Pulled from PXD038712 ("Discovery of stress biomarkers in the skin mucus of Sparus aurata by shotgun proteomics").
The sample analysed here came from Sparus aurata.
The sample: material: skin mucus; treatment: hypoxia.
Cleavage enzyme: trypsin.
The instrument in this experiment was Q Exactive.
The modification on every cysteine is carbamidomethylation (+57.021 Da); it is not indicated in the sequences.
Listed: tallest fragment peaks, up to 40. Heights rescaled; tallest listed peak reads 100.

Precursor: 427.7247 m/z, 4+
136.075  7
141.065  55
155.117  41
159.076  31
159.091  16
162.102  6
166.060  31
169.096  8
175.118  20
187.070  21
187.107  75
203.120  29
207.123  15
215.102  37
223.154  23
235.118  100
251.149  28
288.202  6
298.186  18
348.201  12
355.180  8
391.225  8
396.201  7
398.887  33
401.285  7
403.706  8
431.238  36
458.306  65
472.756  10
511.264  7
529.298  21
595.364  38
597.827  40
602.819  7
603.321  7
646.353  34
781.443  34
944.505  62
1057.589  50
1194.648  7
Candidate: ADVMPHLYWHGLLR (prob. 0.99)
Chemical formula: C80H118N22O18S
Calculated mass: 1706.8715 Da
Precursor mass error: -1.1 ppm
Matched intensity: 81%
Bond coverage: 11 of 13
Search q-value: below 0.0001
Neutral mass: 1706.870 Da
Identified fragments:
175.118,y1
288.202,y2
401.285,y3
458.306,y4
595.364,y5
298.186,y5++
781.443,y6
391.225,y6++
944.505,y7
472.756,y7++
1057.589,y8
529.298,y8++
1194.648,y9
597.827,y9++
398.887,y9+++
646.353,y10++
431.238,y10+++
187.070,b2
159.076,a2
187.107,internal-DV-CO
207.123,internal-PH-CO
215.102,internal-DV
223.154,internal-HL-CO
235.118,internal-PH
251.149,internal-HL
348.201,internal-PHL
511.264,internal-PHLY
136.075,imm Y
159.091,imm W